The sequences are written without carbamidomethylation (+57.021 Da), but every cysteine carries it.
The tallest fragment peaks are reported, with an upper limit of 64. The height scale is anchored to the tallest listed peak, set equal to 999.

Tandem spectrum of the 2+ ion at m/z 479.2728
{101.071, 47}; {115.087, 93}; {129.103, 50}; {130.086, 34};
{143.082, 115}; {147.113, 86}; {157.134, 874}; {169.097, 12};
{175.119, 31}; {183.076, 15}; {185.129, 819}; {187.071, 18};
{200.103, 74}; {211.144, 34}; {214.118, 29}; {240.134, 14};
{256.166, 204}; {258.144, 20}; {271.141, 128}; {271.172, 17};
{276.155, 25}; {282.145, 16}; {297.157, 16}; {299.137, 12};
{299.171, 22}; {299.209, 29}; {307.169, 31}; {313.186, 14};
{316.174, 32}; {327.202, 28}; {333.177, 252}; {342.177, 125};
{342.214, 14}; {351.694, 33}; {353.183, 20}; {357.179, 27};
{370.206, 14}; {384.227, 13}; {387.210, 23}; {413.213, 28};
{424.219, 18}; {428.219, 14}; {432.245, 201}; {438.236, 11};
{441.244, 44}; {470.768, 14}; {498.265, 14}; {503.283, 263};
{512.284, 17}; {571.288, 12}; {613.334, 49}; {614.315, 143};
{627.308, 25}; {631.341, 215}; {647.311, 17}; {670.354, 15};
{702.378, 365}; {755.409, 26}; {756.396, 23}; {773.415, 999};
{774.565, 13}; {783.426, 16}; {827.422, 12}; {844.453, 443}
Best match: LAAAQAVGEK
Estimated probability: 99%
Lower-ranked matches: none found
Theoretical neutral mass: 956.5291 Da | Precursor error: +2.0 ppm | Explained intensity: 93% | Backbone bonds with an ion: 9 of 9 | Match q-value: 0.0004 | Taxon: Burkholderia thailandensis | Neutral mass: 956.531 Da
Matched peaks: {"immonium Q": 101.071, "internal AA-CO": 115.087, "y1-H2O+": 129.103, "y1-NH3+": 130.086, "internal AA": 143.082, "y1+": 147.113, "a2+": 157.134, "b2+": 185.129, "internal GE": 187.071, "internal AQ": 200.103, "internal AAA": 214.118, "b3+": 256.166, "y2-H2O+": 258.144, "internal AAQ": 271.141, "y2+": 276.155, "internal QAV": 299.171, "a4+": 299.209, "y6-H2O++": 307.169, "y6++": 316.174, "b4+": 327.202, "y3+": 333.177, "internal AAAQ": 342.177, "y7++": 351.694, "internal AVGE": 357.179, "internal AQAV": 370.206, "y8++": 387.210, "y4+": 432.245, "b5-NH3+": 438.236, "y5+": 503.283, "y6-H2O+": 613.334, "y6-NH3+": 614.315, "y6+": 631.341, "y7+": 702.378, "y8-H2O+": 755.409, "y8-NH3+": 756.396, "y8+": 773.415, "y9-NH3+": 827.422, "y9+": 844.453}

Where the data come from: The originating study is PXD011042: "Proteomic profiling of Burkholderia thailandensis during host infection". Species listed for the study: Homo sapiens and Burkholderia thailandensis. The study applies BONCAT labelling (azidonorleucine incorporated through an engineered methionyl-tRNA synthetase, then biotin click chemistry and streptavidin enrichment) to Burkholderia thailandensis. It profiles the bacterial proteome during infection of A549 human lung epithelial cells and compares it with bacterial monoculture in LB. Input lysates and enriched eluates were analysed, with three biological replicates per condition for the quantitative comparison. Click reaction with biotin-alkyne and streptavidin enrichment; short SDS-PAGE lane cut into 10 bands, in-gel trypsin digestion; nanoLC C18 coupled to Q Exactive, data-dependent top-15, label-free spectral counting. The sample: extract: total lysate (input); fraction: gel band 10. Proteins were cut into peptides with trypsin. Mass spectrometer used: Q Exactive.